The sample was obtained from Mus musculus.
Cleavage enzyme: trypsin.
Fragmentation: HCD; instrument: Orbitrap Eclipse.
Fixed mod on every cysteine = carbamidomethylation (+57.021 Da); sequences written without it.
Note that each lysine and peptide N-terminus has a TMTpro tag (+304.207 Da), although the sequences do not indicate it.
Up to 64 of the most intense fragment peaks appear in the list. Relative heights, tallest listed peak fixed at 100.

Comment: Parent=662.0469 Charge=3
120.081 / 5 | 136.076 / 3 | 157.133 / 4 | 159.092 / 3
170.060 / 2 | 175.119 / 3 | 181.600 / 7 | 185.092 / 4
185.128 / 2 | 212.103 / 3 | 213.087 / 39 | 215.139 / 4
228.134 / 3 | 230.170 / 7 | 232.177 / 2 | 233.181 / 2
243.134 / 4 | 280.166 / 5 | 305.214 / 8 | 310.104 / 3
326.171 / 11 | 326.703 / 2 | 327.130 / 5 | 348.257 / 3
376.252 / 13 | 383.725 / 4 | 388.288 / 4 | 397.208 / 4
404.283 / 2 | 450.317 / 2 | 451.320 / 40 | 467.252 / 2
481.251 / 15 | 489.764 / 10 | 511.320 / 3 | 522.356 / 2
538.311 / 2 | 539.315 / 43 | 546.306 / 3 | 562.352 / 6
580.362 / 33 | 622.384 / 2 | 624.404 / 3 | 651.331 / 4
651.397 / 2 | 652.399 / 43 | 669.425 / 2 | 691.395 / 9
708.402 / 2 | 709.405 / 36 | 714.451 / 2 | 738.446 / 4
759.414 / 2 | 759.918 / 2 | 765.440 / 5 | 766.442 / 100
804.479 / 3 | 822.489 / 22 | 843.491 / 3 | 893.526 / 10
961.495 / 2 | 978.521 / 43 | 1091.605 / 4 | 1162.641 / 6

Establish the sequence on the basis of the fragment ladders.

The 3+ precursor at m/z 662.0469 corresponds to a neutral mass of 1983.119 Da.

For the y series, read from the C-terminus and start from water plus a proton (19.018):
y1 451.320: +432.302 = K(+304.21)
y2 580.362: +129.042 = E
y3 709.405: +129.043 = E
y4 822.489: +113.084 = L/I
y5 893.526: +71.037 = A
MH+ minus the last y ion: 1090.60 = a gap, not read here

b ions: N-terminus first, starting mass one proton (1.007):
b1 376.252: +375.245 = A with the terminal +304.21
b2 539.315: +163.063 = Y
b3 652.399: +113.084 = L/I
b4 766.442: +114.043 = N
b6 978.521: +212.079 = a gap (could be D + P, in either order)
b7 1091.605: +113.084 = L/I
b8 1162.641: +71.036 = A

The steps fix AYLN<212.079>LALEEK, where a mass stands for residues that they leave open. I and L are not distinguished.

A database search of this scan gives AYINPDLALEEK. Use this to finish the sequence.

PD weighs 212.080, for the gap of 212.079.
The whole peptide comes to 1983.117 Da, against 1983.119 measured.

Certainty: secure, 99%
Fragment ions: 136.08 is immonium Y, 157.13 is internal LA-CO, 185.09 is internal PD-CO, 185.13 is internal LA, 212.10 is internal NP, 213.09 is internal PD, 215.14 is internal LE-CO, 228.13 is internal IN, 243.13 is internal LE, 305.21 is cleaved tag, 326.17 is internal PDL, 327.13 is internal NPD, 348.26 is a1, 376.25 is b1, 397.21 is internal PDLA, 451.32 is y1, 511.32 is a2, 539.32 is b2, 562.35 is y2-H2O, 580.36 is y2, 624.40 is a3, 652.40 is b3, 691.40 is y3-H2O, 709.41 is y3, 738.45 is a4, 766.44 is b4, 804.48 is y4-H2O, 822.49 is y4, 893.53 is y5, 961.50 is b6-NH3, 978.52 is b6, 1091.61 is b7, 1162.64 is b8